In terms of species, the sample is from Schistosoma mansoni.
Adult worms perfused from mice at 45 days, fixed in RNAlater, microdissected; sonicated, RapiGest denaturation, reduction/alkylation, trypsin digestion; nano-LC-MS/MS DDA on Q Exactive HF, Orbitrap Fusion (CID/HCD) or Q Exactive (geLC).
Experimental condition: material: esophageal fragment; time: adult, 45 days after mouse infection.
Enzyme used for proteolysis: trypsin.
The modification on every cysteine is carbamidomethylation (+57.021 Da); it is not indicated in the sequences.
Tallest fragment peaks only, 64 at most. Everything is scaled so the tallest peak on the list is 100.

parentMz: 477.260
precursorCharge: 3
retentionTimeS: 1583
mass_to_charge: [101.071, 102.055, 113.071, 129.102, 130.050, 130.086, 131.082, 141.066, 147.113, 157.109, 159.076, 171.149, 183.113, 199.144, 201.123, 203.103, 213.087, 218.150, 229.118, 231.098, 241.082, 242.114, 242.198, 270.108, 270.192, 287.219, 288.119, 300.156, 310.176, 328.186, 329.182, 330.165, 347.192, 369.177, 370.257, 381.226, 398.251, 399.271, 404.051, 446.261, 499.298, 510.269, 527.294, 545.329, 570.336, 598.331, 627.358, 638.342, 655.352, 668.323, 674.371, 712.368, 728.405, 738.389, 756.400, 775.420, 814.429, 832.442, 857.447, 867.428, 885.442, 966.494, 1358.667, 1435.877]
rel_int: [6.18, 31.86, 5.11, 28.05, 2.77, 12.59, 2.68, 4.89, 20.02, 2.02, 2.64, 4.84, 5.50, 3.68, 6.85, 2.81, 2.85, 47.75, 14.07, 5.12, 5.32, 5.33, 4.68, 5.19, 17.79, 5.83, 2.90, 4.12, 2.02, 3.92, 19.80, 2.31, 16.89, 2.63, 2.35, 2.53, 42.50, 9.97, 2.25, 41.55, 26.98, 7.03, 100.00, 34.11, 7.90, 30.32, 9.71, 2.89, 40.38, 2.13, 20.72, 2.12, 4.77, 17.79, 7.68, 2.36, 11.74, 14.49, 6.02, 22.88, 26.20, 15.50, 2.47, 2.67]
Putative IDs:
#1 RIQEAGTEVVEAK	99%
Elemental formula: C60H104N18O22 | Monoisotopic mass: 1428.7573 Da | Matched intensity: 93% | Bonds covered: 11 of 12 | Precursor neutral mass: 1428.758 Da
Annotated peaks:
101.071	imm(Q)
102.055	imm(E)
129.102	y1-H2O
130.086	y1-NH3
131.082	int(GT-CO)
141.066	int(GT-H2O)
147.113	y1
159.076	int(GT)
171.149	int(VV-CO)
199.144	int(VV)
201.123	y2-NH3
203.103	int(TE-CO)
213.087	int(TE-H2O)
218.150	y2
229.118	int(EV)
231.098	int(TE)
242.198	a2
270.108	int(GTE-H2O)
270.192	b2
288.119	int(GTE)
300.156	int(VEA)
310.176	int(EVV-H2O)
328.186	int(EVV)
329.182	y3-H2O
330.165	y3-NH3
347.192	y3
370.257	a3
381.226	b3-NH3
398.251	b3
446.261	y4
499.298	a4
510.269	b4-NH3
527.294	b4
545.329	y5
570.336	a5
598.331	b5
627.358	a6
655.352	b6
674.371	y6
728.405	a7
738.389	b7-H2O
756.400	b7
775.420	y7
814.429	y8-H2O
832.442	y8
857.447	a8
867.428	b8-H2O
885.442	b8
966.494	b9-H2O